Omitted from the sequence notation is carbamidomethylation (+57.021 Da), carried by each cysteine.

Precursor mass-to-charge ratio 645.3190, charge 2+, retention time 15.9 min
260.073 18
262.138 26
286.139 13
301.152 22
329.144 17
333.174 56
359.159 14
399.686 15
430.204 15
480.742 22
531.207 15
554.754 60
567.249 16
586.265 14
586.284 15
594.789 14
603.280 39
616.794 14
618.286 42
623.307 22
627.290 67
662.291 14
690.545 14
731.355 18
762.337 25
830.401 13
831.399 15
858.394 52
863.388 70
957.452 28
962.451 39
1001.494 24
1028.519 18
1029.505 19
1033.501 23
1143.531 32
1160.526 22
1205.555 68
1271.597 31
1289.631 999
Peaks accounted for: 262.138 is y2 | 333.174 is y3 | 480.742 is y9++ | 594.789 is y11++ | 858.394 is b8 | 957.452 is b9 | 1028.519 is b10 | 1143.531 is b11 | 586.284 is y11-NH3++ | 830.401 is a8 | 1289.631 is prec
ID: TLDRDGAEVADK
Assignment confidence: probable
Other contenders: none found
PTMs: none; Theoretical neutral mass: 1288.6259 Da; Share of listed intensity explained: 62%; Bonds covered: 6 of 11; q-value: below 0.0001; Precursor neutral mass: 1288.623 Da

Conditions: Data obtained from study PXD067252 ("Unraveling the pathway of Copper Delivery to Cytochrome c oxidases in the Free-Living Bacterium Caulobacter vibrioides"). The origin of the sample is Caulobacter vibrioides NA1000. Proteins were subjected to digestion with trypsin. Note that the instrument was timsTOF Pro.